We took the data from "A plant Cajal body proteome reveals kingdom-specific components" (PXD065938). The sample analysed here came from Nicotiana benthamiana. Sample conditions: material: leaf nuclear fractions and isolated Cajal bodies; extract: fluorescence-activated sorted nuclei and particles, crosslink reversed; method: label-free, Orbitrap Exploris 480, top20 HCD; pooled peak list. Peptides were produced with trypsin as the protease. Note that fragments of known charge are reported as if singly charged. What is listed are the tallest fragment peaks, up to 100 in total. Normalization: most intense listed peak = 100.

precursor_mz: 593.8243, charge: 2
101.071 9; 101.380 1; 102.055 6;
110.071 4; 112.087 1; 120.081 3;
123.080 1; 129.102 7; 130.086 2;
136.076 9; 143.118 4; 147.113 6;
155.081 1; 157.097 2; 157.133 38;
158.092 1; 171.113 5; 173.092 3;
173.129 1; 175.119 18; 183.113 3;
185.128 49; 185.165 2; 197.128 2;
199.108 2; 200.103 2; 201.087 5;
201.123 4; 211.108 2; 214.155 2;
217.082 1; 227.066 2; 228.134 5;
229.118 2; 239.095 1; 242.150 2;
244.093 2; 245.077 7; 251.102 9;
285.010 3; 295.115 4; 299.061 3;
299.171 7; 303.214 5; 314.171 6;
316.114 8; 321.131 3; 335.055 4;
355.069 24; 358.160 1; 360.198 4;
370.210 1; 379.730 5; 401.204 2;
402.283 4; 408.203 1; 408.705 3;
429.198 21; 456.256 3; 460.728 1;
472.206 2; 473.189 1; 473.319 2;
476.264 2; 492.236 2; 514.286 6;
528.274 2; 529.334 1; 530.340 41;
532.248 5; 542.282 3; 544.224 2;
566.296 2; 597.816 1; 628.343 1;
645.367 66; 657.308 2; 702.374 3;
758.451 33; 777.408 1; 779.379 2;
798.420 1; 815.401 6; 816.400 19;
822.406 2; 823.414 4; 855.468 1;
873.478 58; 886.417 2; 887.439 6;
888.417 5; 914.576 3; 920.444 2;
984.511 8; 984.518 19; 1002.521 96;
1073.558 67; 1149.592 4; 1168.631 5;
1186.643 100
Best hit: LAEDIDGAVKR [0.99]
Modified residues: none; Calculated monoisotopic mass: 1185.6354 Da; Error: -1.1 ppm; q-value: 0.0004
Interpreted peaks:
mz,ion
1186.643,prec+
1002.521,y9+
1073.558,y10+
645.367,y6+
873.478,y8+
185.128,b2+
530.340,y5+
157.133,a2+
758.451,y7+
429.198,b4+
175.119,y1+
984.511,y9-H2O+
316.114,AED internal
245.077,ED internal
314.171,b3+
102.055,immonium E
514.286,a5+
228.134,GAV internal
201.087,AE internal
303.214,y2+
171.113,AV internal
379.730,y7++
201.123,DI-CO internal
402.283,y3+
143.118,AV-CO internal
173.092,AE-CO internal
542.282,b5+
657.308,b6+
528.274,y10-H2O++
401.204,a4+
244.093,DGA internal
229.118,DI internal
473.319,y4+
227.066,ED-H2O internal
217.082,ED-CO internal
628.343,y6-NH3+
358.160,EDI internal
855.468,y8-H2O+
158.092,y1-NH3+
112.087,immonium R-NH3
473.189,EDID internal